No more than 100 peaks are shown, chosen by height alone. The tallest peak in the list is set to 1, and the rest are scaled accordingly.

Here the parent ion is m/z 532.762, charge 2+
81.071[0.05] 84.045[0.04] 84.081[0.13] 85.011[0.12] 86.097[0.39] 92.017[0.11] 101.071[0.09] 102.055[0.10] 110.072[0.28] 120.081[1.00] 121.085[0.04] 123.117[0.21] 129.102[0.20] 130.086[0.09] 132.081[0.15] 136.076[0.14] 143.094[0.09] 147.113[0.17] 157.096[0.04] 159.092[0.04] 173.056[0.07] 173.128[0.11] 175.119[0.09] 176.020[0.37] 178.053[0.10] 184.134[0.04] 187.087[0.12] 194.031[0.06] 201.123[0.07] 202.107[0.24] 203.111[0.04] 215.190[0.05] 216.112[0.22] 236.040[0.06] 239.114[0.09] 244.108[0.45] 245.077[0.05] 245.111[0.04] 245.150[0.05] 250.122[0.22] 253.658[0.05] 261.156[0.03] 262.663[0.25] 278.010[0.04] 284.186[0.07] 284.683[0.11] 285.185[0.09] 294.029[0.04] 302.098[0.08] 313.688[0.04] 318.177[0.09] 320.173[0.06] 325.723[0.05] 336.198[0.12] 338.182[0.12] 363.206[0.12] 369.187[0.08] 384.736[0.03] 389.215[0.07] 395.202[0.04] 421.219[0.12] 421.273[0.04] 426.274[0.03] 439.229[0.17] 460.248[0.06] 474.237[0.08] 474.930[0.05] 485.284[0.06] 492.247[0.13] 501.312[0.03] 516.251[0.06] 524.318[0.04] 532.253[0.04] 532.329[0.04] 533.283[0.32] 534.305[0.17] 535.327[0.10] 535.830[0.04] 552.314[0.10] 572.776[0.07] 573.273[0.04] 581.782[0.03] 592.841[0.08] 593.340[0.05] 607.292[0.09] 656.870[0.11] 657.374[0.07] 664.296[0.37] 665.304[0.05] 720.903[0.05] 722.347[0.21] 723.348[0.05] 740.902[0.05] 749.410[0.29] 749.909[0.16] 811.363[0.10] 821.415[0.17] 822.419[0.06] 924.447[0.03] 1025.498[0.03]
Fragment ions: 120.081 -> immonium F | 244.108 -> b2 | 216.112 -> a2 | 722.347 -> y8 | 129.102 -> y1-H2O | 821.415 -> y9 | 147.113 -> y1 | 84.081 -> immonium K-NH3 | 318.177 -> y4 | 130.086 -> y1-NH3 | 389.215 -> y5 | 822.419 -> y9 M+1 | 460.248 -> y6 | 723.348 -> y8 M+1 | 121.085 -> immonium F M+1 | 245.111 -> b2 M+1 | 159.092 -> immonium W | 261.156 -> y3
Leading candidate: GWVDFAAGGGK - 0.99
Bond coverage: 7 of 10 | Protein: alkaline phosphatase (Esi_0002_0097, D7FQ12) | Termini: one end was not made by the enzyme | Residues the ladder does not order: G1-W2, D4-F5

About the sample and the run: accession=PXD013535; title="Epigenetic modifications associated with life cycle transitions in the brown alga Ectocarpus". The sample is from Ectocarpus siliculosus. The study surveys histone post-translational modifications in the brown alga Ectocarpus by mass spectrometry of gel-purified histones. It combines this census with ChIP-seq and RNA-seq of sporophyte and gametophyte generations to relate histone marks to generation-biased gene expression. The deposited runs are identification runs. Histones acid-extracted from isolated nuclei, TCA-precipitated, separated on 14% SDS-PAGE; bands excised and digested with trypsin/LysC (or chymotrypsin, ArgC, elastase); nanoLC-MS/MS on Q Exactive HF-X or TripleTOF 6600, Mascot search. Experimental condition: strain: Ec32; material: histones from isolated nuclei; extract: acid-extracted histones, SDS-PAGE gel band, protease digest. Digestion enzyme: trypsin. Spectra were acquired by HCD fragmentation; the instrument was Q Exactive HF-X.